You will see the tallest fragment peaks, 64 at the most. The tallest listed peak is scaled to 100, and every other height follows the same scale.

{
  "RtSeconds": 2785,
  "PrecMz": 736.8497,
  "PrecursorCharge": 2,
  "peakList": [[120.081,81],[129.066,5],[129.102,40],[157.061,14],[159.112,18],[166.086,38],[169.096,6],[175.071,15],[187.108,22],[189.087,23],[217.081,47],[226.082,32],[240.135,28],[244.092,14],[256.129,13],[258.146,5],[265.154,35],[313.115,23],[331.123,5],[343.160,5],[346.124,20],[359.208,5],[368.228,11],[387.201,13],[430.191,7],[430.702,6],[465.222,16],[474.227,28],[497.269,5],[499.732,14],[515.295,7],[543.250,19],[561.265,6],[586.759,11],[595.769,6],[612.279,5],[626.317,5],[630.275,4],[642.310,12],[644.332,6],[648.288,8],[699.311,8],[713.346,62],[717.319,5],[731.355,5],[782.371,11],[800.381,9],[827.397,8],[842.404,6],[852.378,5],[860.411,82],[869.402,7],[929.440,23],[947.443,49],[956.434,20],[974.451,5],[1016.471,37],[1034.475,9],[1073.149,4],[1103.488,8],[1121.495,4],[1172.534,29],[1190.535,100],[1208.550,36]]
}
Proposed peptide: SEEKPAAFSSSSVF (99%)
Monoisotopic mass: 1471.6831 Da
Mass error: +1.2 ppm
Explained intensity: 71%
Backbone bonds with an ion: 11 of 13
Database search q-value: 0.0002
Protein: RanBD1 domain-containing protein (SMACR_01879, A0A8S8ZYP0)
Position in protein: 25-38
Organism: Sordaria macrospora
Measured neutral mass: 1471.685 Da
Specificity: one end was not made by the enzyme
Assigned peaks:
immonium F	120.081
SS-H2O internal	157.061
SV-CO internal	159.112
y1	166.086
PA internal	169.096
SS internal	175.071
SV internal	187.108
a2	189.087
b2	217.081
PAA internal	240.135
EK internal	258.146
y2	265.154
b3	346.124
KPAA internal	368.228
PAAF internal	387.201
b9-H2O++	465.222
b4	474.227
b11++	561.265
b12-H2O++	595.769
b6	642.310
b7	713.346
b8-H2O	842.404
b8	860.411
b9-H2O	929.440
b9	947.443
b10-H2O	1016.471
b10	1034.475
b11-H2O	1103.488
b11	1121.495
b12-H2O	1190.535
b12	1208.550

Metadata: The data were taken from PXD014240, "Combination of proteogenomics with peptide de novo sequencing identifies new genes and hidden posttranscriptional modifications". The biological source of the sample is Sordaria macrospora. Sample details: strain: R19027 (wild type); genotype: wild type; genome: PRJNA391581; material: mycelium; time: 7 days; medium: BMM liquid medium; method: trypsin digestion, pH 8. The digesting enzyme was trypsin.